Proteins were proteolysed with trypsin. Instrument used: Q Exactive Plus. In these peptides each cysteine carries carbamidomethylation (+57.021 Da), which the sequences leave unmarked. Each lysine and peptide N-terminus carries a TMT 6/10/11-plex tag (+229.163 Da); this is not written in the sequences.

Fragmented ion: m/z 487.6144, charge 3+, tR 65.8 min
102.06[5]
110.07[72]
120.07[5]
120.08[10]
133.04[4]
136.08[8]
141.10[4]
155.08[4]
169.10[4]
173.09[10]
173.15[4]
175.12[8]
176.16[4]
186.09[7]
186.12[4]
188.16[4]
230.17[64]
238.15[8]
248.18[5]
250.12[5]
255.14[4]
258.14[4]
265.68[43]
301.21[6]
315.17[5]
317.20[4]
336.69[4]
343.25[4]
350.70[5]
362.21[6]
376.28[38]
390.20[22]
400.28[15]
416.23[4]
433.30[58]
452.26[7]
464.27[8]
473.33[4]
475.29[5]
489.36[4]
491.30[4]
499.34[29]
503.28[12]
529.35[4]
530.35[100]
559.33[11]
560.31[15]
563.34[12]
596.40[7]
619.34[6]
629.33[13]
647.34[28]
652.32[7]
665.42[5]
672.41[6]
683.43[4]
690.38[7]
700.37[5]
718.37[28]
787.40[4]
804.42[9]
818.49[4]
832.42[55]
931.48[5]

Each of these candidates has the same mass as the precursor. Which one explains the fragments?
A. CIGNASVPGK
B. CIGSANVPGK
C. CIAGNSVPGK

B
Count the b and y ions that match: 9 for A, 11 for B and 8 for C.

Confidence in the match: 0.99
Explained peaks:
imm(C(cam)): 133.04
int. PG: 155.08
int. AN: 186.09
tag ion: 230.17
int. IGS: 258.14
y3(2+): 265.68
a1: 362.21
y1: 376.28
b1: 390.20
y2: 433.30
a2: 475.29
b2: 503.28
y3: 530.35
b3: 560.31
a4: 619.34
b4-18: 629.33
b4: 647.34
a5: 690.38
b5-18: 700.37
b5: 718.37
a6: 804.42
b6: 832.42
b7: 931.48